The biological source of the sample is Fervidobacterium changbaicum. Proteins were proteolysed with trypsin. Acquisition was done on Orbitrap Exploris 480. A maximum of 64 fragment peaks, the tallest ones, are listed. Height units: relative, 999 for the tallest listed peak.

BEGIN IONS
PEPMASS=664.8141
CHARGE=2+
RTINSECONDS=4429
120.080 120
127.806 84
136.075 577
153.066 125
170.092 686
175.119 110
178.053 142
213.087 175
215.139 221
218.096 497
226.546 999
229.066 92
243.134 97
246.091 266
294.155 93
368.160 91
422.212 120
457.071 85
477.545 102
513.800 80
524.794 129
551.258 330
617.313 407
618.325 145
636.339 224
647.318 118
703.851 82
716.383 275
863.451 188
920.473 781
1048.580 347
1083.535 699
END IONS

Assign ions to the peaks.
175.119,y1 +R
617.313,y5
716.383,y6 +V
863.451,y7 +F
920.473,y8 +G
1083.535,y9 +Y
246.091,b2 +NM
229.066,b2-NH3
218.096,a2
368.160,int(YGF)
120.080,imm F
136.075,imm Y

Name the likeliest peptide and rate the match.
NMYGFVWQGAR
ID confidence: near certain, 99%

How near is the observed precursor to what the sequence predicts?
Calculation gives m/z 664.8139, hence an error of +0.4 ppm.